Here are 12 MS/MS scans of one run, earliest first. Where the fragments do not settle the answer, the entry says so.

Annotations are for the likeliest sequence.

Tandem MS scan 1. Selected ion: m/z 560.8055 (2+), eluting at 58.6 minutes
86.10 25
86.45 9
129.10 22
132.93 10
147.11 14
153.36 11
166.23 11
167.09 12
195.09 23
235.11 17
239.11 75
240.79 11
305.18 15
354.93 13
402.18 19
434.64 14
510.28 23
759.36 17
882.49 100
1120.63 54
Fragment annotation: 86.10 -> Imm-L/I, 129.10 -> y1-H2O, 147.11 -> y1, 239.11 -> b2, 305.18 -> y3, 402.18 -> b3, 510.28 -> y9++, 882.49 -> y8
Suggested sequence: THYTLSLTGK, 90%

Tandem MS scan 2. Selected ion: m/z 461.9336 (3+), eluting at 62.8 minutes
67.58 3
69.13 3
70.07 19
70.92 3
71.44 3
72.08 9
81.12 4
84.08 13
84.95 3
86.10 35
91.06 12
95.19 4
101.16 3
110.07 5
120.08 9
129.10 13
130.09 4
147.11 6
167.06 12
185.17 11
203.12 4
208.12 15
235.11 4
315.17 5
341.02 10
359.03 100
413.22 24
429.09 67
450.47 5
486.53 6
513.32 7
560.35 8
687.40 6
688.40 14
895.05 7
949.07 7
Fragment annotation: -
Suggested sequence: no peptide assigned

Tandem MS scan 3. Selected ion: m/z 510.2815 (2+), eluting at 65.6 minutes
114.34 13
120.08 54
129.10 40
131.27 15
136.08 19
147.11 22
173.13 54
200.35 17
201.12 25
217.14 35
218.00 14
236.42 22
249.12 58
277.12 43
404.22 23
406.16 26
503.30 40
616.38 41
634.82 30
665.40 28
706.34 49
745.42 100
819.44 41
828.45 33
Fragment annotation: -
Suggested sequence: unidentified

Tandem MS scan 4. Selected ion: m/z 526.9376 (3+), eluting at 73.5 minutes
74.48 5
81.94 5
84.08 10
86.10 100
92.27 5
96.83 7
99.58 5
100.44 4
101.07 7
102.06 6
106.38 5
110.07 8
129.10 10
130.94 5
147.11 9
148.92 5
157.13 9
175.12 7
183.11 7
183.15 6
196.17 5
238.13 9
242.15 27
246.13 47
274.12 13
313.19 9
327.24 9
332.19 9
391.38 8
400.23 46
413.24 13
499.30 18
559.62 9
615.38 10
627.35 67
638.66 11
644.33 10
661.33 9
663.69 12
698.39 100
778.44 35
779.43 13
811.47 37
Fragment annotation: -
Suggested sequence: none found

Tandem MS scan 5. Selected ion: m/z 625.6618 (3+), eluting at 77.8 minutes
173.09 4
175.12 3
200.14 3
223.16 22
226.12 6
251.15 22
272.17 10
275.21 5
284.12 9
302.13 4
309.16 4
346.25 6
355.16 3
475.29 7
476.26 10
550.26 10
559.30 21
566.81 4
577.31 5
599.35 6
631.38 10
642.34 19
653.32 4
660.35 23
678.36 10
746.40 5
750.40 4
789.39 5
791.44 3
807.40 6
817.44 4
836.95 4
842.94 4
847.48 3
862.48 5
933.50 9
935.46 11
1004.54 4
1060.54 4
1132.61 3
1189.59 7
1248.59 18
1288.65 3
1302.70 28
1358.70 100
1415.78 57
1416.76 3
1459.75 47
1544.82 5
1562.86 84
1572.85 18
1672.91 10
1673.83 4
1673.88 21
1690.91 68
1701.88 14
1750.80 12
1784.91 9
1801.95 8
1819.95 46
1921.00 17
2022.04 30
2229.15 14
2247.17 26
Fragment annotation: -
Suggested sequence: no reliable match
Some peaks fit a peptide that may have been co-isolated: HIPQTTEQFLLRSEADGVEAKK, 4+, precursor 625.08. Ions: 251.15 -> b2, 275.21 -> y2, 346.25 -> y3, 475.29 -> y4, 476.26 -> b4, 577.31 -> b5, 678.36 -> b6, 746.40 -> y7, 807.40 -> b7, 817.44 -> y8, 935.46 -> b8, 1302.70 -> y12, 1415.78 -> y13, 1562.86 -> y14, 1690.91 -> y15, 1819.95 -> y16, 1921.00 -> y17, 2247.17 -> y20

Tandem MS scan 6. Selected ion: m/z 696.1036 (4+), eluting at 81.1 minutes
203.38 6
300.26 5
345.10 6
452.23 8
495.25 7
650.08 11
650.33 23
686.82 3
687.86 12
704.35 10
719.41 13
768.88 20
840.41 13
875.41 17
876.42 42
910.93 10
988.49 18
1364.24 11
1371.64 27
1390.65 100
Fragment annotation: -
Suggested sequence: none found

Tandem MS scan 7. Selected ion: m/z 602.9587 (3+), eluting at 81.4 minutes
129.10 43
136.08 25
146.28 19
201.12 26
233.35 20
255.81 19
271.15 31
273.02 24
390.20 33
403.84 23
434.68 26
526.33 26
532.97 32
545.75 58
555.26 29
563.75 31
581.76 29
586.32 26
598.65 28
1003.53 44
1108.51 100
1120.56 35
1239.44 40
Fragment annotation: -
Suggested sequence: no confident match

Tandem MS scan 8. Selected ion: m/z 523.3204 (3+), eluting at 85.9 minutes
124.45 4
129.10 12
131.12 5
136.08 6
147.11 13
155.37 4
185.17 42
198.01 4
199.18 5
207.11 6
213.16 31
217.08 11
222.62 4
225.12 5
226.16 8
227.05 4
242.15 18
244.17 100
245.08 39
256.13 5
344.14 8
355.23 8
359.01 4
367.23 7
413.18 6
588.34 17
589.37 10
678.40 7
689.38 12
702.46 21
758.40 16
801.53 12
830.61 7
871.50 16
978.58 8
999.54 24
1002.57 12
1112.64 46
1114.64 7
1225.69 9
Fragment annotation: 129.10 -> y1-H2O, 147.11 -> y1, 185.17 -> a2, 213.16 -> b2, 226.16 -> y2-H2O, 244.17 -> y2, 355.23 -> int. LLQ, 588.34 -> y5, 678.40 -> y12++, 1114.64 -> y10, 1225.69 -> y11-NH3
Suggested sequence: VLLQLALTQTKDPK, 85%; alternatively another sequence or form, 15%

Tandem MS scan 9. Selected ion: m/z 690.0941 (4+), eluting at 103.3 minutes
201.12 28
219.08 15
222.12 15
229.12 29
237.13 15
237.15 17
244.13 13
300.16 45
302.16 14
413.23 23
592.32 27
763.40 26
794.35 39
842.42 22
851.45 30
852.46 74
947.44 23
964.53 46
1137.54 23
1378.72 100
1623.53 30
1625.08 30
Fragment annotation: 201.12 -> b2, 763.40 -> y12++, 842.42 -> y14++, 964.53 -> y7, 1378.72 -> y11
Suggested sequence: TVNVVVTDMDGTFLDDAKQYDRVR, 60%; alternatively another sequence or form, 40%

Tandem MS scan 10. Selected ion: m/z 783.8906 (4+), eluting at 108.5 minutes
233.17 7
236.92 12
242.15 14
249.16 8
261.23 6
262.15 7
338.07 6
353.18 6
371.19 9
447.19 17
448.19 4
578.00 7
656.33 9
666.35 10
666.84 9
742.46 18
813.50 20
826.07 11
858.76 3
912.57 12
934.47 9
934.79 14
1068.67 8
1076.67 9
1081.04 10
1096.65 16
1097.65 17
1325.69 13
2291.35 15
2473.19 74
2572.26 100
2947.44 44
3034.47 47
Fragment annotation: -
Suggested sequence: unidentified

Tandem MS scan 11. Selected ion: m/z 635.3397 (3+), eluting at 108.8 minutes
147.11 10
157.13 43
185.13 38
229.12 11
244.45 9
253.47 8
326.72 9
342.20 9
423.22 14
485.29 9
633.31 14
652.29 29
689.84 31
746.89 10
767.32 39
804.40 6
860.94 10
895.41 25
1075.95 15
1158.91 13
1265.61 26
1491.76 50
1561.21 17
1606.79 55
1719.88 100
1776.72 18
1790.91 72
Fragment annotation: -
Suggested sequence: no peptide assigned

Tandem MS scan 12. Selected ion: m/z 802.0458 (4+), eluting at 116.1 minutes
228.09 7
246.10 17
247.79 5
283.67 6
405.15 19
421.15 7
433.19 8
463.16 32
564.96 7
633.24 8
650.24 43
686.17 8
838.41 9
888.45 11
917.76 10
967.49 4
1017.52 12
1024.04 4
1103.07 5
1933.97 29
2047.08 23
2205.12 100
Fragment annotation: -
Suggested sequence: not identified

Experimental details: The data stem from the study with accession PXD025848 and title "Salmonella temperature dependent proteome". The origin of the sample is Salmonella enterica subsp. enterica serovar Typhimurium str. 14028S. Sample conditions: strain: 14028s (NCTC 12023); genotype: wild type; material: whole cell lysate; treatment: growth temperature 20 °C; medium: LB medium. The proteins were cleaved with trypsin. These spectra were measured on Q Exactive.